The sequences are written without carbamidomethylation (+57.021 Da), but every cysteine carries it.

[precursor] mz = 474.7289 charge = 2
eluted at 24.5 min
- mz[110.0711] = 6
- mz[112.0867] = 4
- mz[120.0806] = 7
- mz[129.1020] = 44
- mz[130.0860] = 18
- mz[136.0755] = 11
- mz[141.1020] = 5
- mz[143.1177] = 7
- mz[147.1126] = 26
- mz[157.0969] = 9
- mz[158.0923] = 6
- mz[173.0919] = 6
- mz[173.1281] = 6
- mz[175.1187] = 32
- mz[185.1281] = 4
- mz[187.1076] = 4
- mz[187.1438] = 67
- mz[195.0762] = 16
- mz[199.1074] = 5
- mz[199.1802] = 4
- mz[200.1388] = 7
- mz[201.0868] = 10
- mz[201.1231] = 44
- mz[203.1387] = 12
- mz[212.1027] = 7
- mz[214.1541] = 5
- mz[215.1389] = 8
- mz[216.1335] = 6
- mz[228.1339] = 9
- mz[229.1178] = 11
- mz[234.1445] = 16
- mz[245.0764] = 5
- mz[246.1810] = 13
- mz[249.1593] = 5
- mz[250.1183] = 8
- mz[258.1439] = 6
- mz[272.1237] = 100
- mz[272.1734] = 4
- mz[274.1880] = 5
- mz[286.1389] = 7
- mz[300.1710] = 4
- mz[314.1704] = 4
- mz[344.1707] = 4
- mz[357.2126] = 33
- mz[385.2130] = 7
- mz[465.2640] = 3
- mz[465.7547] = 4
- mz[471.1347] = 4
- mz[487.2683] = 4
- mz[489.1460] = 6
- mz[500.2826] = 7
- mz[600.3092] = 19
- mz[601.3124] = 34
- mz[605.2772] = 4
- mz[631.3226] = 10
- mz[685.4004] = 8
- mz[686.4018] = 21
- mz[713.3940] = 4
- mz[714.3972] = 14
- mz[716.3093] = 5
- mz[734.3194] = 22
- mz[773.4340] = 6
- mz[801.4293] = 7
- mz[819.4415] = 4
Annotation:
129.10 → y1-H2O
130.09 → y1-NH3
147.11 → y1
187.14 → a2
215.14 → b2
246.18 → y2
605.28 → y5
716.31 → y6-H2O
734.32 → y6
Assignment: TIEDEDVK
Probability: 0.70
Measured neutral mass: 947.443 Da

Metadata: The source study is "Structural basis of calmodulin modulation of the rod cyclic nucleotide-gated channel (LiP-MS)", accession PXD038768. The sample analysed here came from Bos taurus. Sample conditions: material: rod outer segment membranes. Proteolysis was carried out with trypsin. MS instrument: Orbitrap Exploris 480 | fragmentation: HCD.